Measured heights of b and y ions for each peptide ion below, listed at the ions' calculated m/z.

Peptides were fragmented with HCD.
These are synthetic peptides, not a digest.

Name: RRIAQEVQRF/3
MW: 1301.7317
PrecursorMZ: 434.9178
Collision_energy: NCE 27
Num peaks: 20
157.108 148 b2 2+
166.086 364 y1
213.650 81 b3 2+
249.169 148 b4 2+
275.161 94 y4 2+
313.198 175 b5 2+
322.187 94 y2
339.682 40 y5 2+
377.720 999 b6 2+
403.711 40 y6 2+
427.254 540 b7 2+
450.246 634 y3
491.283 594 b8 2+
497.331 135 b4
549.314 675 y4
573.823 27 y9 2+
678.357 364 y5
806.416 81 y6
877.453 67 y7
990.537 54 y8

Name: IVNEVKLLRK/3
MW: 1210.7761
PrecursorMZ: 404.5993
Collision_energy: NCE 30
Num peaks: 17
147.113 999 y1
213.160 90 b2
265.195 20 y4 2+
303.214 50 y2
329.242 40 y5 2+
342.208 140 b6 2+
378.776 90 y6 2+
416.298 120 y3
443.298 70 y7 2+
500.319 869 y8 2+
529.382 290 y4
549.853 959 y9 2+
555.314 40 b5
657.477 360 y5
683.409 110 b6
756.545 210 y6
885.588 100 y7

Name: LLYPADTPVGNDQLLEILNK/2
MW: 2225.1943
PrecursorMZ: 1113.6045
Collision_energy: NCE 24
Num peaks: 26
227.175 110 b2
261.156 60 y2
374.240 100 y3
390.239 60 b3
487.324 60 y4
558.329 20 b5
616.366 50 y5
673.356 40 b6
726.906 20 y13 2+
729.451 30 y6
774.403 120 b7
777.430 20 y14 2+
842.535 10 y7
918.989 999 y17 2+
970.524 20 b9
970.593 10 y8
1000.520 360 y18 2+
1085.620 20 y9
1199.663 10 y10
1256.684 60 y11
1355.753 10 y12
1452.806 220 y13
1553.853 60 y14
1668.880 30 y15
1739.917 20 y16
1836.970 60 y17

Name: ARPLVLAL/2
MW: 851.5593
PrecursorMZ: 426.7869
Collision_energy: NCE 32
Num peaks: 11
132.102 430 y1
203.139 300 y2
228.146 70 b2
269.179 20 b5 2+
316.223 10 y3
325.721 50 b6 2+
361.240 20 b7 2+
438.282 140 b4
537.351 909 b5
650.435 999 b6
721.472 480 b7